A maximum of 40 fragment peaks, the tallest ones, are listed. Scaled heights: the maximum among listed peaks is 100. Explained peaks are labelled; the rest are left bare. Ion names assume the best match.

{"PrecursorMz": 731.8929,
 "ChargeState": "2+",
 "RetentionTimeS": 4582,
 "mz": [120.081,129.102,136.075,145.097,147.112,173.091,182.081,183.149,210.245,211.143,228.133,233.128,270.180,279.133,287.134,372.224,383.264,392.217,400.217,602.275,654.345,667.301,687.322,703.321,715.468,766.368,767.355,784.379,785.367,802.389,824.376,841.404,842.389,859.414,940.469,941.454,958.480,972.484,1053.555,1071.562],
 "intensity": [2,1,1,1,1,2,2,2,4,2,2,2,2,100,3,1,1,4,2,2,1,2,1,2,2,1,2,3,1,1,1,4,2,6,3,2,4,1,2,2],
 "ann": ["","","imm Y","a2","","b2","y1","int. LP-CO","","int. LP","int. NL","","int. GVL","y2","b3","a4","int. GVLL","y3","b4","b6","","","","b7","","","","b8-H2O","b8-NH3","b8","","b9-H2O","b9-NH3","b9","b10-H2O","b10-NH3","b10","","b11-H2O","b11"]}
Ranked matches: {"TANLSDTVGVLLPY": "99%"}
Mods: none; Molecular formula: C66H107N15O22; Theoretical neutral mass: 1461.7715 Da; Precursor mass error: -0.2 ppm; Intensity explained: 88%; Peptide ends: one end was not made by the enzyme

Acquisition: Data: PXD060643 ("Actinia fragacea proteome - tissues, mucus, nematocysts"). The biological source of the sample is Actinia fragacea. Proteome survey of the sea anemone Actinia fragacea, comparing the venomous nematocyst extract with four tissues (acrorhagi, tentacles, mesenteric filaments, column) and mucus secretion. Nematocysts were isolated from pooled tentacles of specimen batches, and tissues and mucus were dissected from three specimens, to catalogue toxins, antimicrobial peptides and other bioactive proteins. Experimental condition: material: nematocysts; extract: SDT buffer protein extract, trypsin digest. Digestion protease: trypsin. Spectra from Q Exactive HF.